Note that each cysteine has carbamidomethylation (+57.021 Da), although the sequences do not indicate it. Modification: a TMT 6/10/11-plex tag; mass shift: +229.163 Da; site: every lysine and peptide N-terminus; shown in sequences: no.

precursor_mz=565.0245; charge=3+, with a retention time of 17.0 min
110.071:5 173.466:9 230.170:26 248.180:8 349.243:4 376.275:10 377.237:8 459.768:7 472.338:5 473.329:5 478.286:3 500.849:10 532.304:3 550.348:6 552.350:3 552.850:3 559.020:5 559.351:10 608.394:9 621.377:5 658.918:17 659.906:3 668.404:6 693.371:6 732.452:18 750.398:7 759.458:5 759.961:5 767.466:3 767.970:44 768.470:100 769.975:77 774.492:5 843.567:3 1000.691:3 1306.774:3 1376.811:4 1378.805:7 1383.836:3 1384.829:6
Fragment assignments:
230.170 → cleaved tag
349.243 → a1
376.275 → y1
377.237 → b1
472.338 → y4^2+
478.286 → b2
500.849 → y5^2+
559.020 → precursor-H2O^3+
559.351 → precursor-NH3^3+
608.394 → y7^2+
658.918 → y8^2+
693.371 → b4
750.398 → b5
1000.691 → y5
Match: FTSQGPLKK
P(correct): 99%
Other candidates: n/a
Mods: only the fixed ones; Precursor mass error: -1.5 ppm; Cleavages seen: 5 of 8; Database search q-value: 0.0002; Source protein: Carbon-sulfur lyase-like protein (CTHT_0051380, G0SDD3); Location: 51-59; Protein's organism: Chaetomium thermophilum; Measured neutral mass: 1692.052 Da; Residues whose order the peaks leave open: S3-Q4, P6-K8

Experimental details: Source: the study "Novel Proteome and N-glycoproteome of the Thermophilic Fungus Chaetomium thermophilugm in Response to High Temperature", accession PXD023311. The biological source of the sample is Thermochaetoides thermophila. Recorded for this sample: strain: CGMCC 3.17990; material: mycelium; medium: CCM medium; time: 3 days growth; temperature: 30, 50 and 55 °C mixed in one TMT set; fraction: 15. The proteins had been digested by trypsin. Fragment spectra were generated by HCD and measured on Q Exactive Plus.